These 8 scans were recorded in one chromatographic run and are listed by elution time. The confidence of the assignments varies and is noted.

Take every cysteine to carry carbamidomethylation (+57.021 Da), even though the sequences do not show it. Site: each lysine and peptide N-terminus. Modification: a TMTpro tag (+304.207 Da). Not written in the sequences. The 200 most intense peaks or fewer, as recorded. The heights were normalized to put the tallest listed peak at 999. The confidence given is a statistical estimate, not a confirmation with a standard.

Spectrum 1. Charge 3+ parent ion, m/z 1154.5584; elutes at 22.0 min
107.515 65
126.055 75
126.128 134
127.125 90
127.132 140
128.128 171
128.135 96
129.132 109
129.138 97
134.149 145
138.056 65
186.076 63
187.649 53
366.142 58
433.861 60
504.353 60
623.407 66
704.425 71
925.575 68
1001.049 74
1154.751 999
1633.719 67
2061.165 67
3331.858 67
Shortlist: no reliable match

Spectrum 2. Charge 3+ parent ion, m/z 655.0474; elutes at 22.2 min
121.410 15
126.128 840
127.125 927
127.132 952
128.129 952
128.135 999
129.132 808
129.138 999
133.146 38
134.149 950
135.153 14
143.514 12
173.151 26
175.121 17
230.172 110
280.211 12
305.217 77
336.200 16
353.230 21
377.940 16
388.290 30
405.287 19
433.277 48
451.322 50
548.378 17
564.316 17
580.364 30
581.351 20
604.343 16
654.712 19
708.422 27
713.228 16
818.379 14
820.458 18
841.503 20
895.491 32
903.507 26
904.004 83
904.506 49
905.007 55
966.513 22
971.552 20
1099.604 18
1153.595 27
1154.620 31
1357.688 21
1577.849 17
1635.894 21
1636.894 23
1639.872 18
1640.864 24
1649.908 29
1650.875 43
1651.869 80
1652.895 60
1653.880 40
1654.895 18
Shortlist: no reliable match

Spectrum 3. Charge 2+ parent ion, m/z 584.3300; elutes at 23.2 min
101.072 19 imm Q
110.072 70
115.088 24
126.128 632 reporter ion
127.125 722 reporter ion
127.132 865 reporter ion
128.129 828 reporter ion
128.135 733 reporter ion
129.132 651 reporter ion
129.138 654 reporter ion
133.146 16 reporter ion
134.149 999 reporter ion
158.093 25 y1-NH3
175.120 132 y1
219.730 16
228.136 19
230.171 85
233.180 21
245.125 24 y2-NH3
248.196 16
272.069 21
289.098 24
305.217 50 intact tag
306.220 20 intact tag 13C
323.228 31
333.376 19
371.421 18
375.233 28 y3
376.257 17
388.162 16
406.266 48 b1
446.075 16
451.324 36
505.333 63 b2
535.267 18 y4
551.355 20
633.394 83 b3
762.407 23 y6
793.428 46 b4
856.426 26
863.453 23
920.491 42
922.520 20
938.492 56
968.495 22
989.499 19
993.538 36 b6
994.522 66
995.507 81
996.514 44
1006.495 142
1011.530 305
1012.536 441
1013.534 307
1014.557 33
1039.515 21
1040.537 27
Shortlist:
  TVQCLSR [45%]

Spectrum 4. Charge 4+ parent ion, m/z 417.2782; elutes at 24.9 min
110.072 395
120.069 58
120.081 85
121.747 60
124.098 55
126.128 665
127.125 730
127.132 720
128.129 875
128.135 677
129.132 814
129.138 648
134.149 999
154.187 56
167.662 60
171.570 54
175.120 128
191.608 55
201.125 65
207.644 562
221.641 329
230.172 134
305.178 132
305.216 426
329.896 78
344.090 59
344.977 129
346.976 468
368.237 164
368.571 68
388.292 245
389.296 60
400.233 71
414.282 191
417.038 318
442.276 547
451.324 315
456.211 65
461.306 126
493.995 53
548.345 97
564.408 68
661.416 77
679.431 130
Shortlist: not identified

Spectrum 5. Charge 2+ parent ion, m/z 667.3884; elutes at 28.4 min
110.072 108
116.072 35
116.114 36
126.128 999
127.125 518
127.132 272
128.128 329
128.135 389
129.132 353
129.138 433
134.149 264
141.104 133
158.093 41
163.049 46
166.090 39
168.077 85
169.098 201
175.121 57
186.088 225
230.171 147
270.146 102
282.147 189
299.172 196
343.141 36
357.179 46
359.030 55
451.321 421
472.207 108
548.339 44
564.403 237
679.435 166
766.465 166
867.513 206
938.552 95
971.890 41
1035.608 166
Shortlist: unassigned

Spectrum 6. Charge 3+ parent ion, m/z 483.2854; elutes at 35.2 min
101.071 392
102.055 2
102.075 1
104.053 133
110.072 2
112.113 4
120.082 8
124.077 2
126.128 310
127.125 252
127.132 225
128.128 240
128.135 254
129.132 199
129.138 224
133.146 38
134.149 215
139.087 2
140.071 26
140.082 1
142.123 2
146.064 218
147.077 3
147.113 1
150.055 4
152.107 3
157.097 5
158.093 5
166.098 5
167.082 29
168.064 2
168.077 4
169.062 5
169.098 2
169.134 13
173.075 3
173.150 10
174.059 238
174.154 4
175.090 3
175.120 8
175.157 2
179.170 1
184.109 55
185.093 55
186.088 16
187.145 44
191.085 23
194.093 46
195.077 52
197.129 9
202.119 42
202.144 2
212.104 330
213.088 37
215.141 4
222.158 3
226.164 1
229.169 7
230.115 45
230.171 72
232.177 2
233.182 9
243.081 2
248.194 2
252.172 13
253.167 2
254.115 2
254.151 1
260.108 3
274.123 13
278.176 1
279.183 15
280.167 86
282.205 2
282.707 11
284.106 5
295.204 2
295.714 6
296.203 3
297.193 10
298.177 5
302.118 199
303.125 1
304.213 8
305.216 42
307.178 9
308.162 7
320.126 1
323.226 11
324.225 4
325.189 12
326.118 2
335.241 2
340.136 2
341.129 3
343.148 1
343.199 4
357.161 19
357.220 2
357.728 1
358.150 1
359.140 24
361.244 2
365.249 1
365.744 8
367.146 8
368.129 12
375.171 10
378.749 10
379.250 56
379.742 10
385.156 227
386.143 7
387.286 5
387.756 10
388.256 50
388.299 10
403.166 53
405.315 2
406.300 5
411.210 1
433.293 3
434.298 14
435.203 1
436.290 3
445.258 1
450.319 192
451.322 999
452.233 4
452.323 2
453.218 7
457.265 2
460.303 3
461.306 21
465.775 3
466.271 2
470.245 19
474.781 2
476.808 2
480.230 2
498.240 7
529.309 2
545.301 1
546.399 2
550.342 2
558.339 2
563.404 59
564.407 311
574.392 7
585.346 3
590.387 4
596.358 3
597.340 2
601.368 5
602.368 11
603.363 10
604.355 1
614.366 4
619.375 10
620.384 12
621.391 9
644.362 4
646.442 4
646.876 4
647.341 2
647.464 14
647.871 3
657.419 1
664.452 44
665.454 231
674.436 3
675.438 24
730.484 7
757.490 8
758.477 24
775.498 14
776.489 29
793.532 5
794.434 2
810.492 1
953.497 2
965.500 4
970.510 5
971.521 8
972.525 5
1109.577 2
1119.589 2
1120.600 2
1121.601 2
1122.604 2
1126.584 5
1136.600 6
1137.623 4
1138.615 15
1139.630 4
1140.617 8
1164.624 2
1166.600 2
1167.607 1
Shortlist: no peptide assigned

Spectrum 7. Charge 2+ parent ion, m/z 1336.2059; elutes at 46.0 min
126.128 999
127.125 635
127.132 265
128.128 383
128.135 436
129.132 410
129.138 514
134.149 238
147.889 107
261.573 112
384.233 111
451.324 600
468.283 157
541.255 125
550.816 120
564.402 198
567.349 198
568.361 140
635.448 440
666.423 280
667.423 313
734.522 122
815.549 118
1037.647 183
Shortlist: unassigned

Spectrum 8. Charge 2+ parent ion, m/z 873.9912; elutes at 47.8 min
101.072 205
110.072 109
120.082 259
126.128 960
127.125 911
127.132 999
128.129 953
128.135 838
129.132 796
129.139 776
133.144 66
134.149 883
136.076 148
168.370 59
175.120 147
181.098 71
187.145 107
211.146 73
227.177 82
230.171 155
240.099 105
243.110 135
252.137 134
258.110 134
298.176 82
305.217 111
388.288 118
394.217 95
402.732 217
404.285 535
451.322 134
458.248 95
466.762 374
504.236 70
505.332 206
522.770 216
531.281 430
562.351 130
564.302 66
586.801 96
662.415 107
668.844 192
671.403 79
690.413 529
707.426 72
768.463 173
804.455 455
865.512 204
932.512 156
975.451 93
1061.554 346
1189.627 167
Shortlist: none found

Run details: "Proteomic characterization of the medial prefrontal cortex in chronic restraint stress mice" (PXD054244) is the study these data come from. The sample is from Mus musculus. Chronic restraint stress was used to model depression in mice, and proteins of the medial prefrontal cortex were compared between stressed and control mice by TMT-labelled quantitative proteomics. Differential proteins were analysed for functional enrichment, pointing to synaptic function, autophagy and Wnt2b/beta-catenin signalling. Sample conditions: material: medial prefrontal cortex. Proteins were cut into peptides with trypsin. Instrument = Orbitrap Fusion Lumos.